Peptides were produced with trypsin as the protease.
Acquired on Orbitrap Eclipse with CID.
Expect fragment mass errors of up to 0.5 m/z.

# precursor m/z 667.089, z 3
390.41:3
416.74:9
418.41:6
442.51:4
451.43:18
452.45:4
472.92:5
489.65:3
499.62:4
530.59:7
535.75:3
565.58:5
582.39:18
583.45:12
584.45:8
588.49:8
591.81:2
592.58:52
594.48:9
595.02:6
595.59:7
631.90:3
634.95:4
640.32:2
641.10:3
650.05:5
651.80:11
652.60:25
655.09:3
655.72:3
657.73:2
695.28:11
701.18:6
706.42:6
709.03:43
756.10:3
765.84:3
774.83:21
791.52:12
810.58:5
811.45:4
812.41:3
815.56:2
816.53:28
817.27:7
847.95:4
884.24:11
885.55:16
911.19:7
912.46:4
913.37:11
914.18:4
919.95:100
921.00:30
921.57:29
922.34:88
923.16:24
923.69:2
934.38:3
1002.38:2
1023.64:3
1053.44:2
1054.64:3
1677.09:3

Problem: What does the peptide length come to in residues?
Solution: Number of residues: 9.

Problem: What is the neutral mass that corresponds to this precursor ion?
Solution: It is 1998.245 Da, since (m/z − 1.00728) × 3 gives that value.

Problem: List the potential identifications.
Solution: [+304.2071]-LAVLDWNK[+304.2071]K[+304.2071], 99%

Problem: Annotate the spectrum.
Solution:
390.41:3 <a1>
416.74:9 <unknown>
418.41:6 <b1>
442.51:4 <y2 2+>
451.43:18 <y1>
452.45:4 <y1 13C>
472.92:5 <unknown>
489.65:3 <unknown>
499.62:4 <y3 2+>
530.59:7 <unknown>
535.75:3 <unknown>
565.58:5 <unknown>
582.39:18 <unknown>
583.45:12 <unknown>
584.45:8 <unknown>
588.49:8 <b3>
591.81:2 <unknown>
592.58:52 <y4 2+>
594.48:9 <unknown>
595.02:6 <unknown>
595.59:7 <unknown>
631.90:3 <unknown>
634.95:4 <unknown>
640.32:2 <unknown>
641.10:3 <unknown>
650.05:5 <y5 2+>
651.80:11 <unknown>
652.60:25 <unknown>
655.09:3 <unknown>
655.72:3 <unknown>
657.73:2 <unknown>
695.28:11 <unknown>
701.18:6 <unknown>
706.42:6 <y6 2+>
709.03:43 <unknown>
756.10:3 <y7 2+>
765.84:3 <unknown>
774.83:21 <b8 2+>
791.52:12 <y8 2+>
810.58:5 <unknown>
811.45:4 <unknown>
812.41:3 <unknown>
815.56:2 <unknown>
816.53:28 <b5>
817.27:7 <unknown>
847.95:4 <unknown>
884.24:11 <unknown>
885.55:16 <unknown>
911.19:7 <unknown>
912.46:4 <unknown>
913.37:11 <unknown>
914.18:4 <unknown>
919.95:100 <unknown>
921.00:30 <unknown>
921.57:29 <unknown>
922.34:88 <unknown>
923.16:24 <unknown>
923.69:2 <unknown>
934.38:3 <unknown>
1002.38:2 <unknown>
1023.64:3 <unknown>
1053.44:2 <unknown>
1054.64:3 <unknown>
1677.09:3 <unknown>

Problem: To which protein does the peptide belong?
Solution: Thialysine N-epsilon-acetyltransferase (Sat2, Q6P8J2), residues 127 to 135.

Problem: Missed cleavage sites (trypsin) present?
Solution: The number of missed sites is 1: after K8.

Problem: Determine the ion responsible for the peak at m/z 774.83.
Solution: Ion b8 2+ is the peak at m/z 774.83: the first 8 residues (LAVLDWNK), charge 2+.

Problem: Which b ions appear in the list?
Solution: b1, b3, b5 and b8.